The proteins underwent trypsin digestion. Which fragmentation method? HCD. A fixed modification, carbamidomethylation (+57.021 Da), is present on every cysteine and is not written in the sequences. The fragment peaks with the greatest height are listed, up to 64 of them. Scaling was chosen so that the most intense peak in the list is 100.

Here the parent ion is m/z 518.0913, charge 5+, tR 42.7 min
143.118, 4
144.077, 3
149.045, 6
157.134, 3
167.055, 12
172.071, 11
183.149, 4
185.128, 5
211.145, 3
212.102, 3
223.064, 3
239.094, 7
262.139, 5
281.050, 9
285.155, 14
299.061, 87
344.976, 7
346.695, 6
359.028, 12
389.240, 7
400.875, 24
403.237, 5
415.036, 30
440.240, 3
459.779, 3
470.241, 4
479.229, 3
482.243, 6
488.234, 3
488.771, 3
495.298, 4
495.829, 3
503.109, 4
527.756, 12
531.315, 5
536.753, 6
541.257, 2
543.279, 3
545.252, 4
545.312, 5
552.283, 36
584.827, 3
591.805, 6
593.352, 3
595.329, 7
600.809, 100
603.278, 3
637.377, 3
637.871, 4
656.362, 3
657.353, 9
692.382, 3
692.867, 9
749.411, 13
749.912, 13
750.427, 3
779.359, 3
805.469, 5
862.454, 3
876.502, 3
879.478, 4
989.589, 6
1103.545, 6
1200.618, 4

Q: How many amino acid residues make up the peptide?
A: Its length is 24 residues.

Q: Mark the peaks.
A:
ion	m/z
y11++	600.809
y10++	552.283
y11+++	400.875
b3	285.155
y14++ isotope	749.912
y14++	749.411
b2	172.071
y13++	692.867
y12++	657.353
y11-H2O++	591.805
int. NRPN	482.243
y10	1103.545
b10++	545.312
y2	262.139
int. LA	185.128
int. PL-CO	183.149
y11	1200.618
y5	545.252
b8	879.478
b9++	488.771
a2	144.077
y19+++	692.382
y4	488.234
b8-NH3	862.454
int. PPARPH	656.362
int. LA-CO	157.134
int. PL	211.145
y10-H2O++	543.279
y7	779.359
b12++	637.377
b8++	440.240
int. PN	212.102

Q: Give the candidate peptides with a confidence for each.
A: NGLLNRPNPLLALPPARPHGPEDK - firm